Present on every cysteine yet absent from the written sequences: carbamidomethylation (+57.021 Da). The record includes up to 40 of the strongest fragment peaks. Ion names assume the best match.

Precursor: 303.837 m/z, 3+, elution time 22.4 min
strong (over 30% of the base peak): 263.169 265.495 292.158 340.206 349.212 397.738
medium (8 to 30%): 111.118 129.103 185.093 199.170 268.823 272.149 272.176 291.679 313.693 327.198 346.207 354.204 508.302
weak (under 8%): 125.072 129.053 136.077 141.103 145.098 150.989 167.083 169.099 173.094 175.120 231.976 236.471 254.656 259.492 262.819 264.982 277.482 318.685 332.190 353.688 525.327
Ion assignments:
175.120,y1
272.176,y2
525.327,y4
263.169,y4^2
313.693,y5^2
349.212,y6^2
397.738,y7^2
265.495,y7^3
508.302,y4-NH3
254.656,y4-NH3^2
340.206,y6-H2O^2
185.093,a2
141.103,int. PA-CO
145.098,int. AT-CO
169.099,int. PA
173.094,int. AT
Best candidate: DPATPRPR (confident, 99%)
Chemical formula: C38H64N14O12; Calculated monoisotopic mass: 908.4828 Da; Matched intensity: 59%; Protein: Tuberoinfundibular peptide of 39 residues (PTH2, Q96A98); Protein's organism: Homo sapiens; Observed mass: 908.489 Da; Stretches of unproven order: P5-R6

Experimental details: The biological material was derived from Homo sapiens. These are HCD spectra.